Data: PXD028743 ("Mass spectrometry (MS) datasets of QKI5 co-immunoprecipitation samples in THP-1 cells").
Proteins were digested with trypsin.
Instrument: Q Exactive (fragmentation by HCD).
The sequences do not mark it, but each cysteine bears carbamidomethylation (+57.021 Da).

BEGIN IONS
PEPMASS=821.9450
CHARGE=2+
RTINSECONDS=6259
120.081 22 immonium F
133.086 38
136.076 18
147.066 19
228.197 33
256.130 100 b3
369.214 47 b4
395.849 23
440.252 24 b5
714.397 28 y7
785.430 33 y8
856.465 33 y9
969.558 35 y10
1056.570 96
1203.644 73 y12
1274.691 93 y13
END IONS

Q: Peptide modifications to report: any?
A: Modifications to report: none.

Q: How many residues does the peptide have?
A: It has 17 residues.

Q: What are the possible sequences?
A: SPALAFSLAATAQAAPR (prob. 99%)